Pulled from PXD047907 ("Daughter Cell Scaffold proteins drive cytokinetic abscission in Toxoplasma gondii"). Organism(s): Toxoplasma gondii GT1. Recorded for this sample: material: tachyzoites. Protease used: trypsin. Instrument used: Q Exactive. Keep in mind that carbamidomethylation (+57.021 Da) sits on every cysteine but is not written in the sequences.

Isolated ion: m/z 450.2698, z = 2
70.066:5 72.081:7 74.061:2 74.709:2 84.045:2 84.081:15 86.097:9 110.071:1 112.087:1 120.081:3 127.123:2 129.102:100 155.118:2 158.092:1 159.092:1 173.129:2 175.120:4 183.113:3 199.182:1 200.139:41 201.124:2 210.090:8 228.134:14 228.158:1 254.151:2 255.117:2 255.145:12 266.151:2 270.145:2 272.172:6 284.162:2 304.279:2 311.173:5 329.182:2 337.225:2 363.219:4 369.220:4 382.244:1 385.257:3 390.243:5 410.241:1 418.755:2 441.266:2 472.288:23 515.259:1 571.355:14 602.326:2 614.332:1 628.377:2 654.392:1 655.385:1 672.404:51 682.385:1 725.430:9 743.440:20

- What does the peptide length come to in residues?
  Residues: 9.

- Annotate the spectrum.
  175.12 (y1 +R) | 272.17 (y2 +P) | 385.26 (y3 +L) | 472.29 (y4 +S) | 571.36 (y5 +V) | 672.40 (y6 +T) | 743.44 (y7 +A) | 228.13 (b3 +GVA) | 329.18 (b4 +T) | 158.09 (y1-NH3) | 255.15 (y2-NH3) | 654.39 (y6-H2O) | 655.39 (y6-NH3) | 363.22 (y7-H2O²⁺) | 311.17 (b4-H2O) | 410.24 (b5-H2O) | 129.10 (a2) | 200.14 (a3) | 441.27 (precursor-H2O²⁺) | 173.13 (int TV-CO) | 183.11 (int TV-H2O) | 201.12 (int TV) | 70.07 (immonium P) | 72.08 (immonium V) | 74.06 (immonium T) | 86.10 (immonium L/I) | 112.09 (immonium R-NH3)

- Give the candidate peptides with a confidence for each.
  * GVATVSLPR, probability 0.99

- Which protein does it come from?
  CorA family Mg2+ transporter protein (TGGT1_235402, S7URR7), residues 5 to 13.

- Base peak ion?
  m/z 129.102, ion a2, the first 2 residues (GV), charge 1+, minus CO.

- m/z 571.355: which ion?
  The m/z 571.355 peak is y5, meaning the last 5 residues (VSLPR), charge 1+.